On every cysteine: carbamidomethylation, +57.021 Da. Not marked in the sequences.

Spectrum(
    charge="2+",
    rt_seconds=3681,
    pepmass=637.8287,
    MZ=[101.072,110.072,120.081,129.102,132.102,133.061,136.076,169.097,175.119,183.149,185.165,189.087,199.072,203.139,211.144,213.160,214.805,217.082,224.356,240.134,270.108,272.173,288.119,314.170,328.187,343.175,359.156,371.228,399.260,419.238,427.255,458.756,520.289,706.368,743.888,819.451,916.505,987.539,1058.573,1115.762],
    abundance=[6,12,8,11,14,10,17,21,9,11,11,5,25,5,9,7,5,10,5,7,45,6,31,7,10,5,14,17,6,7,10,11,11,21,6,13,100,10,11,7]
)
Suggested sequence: DTAAPLWTFPR
Assignment confidence: confident
Backbone bonds with an ion: 9 of 10; Order not fixed by the main ion series: D1-T2
Annotated peaks: imm(F) = 120.081, AP internal = 169.097, y(1) = 175.119, PL-CO internal = 183.149, a(2) = 189.087, b(2)-H2O = 199.072, PL internal = 211.144, b(2) = 217.082, AAP internal = 240.134, b(3)-H2O = 270.108, y(2) = 272.173, b(3) = 288.119, b(4) = 359.156, y(3) = 419.238, y(7)^2 = 458.756, y(4) = 520.289, y(5) = 706.368, y(6) = 819.451, y(7) = 916.505, y(8) = 987.539, y(9) = 1058.573

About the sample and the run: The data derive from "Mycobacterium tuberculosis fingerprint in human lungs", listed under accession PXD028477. The study's record names Homo sapiens and Mycobacterium tuberculosis H37Rv. Sample details: material: exhaled breath condensate; extract: total protein, trypsin digest. The proteins were cleaved with trypsin. Instrument used: Q Exactive HF-X.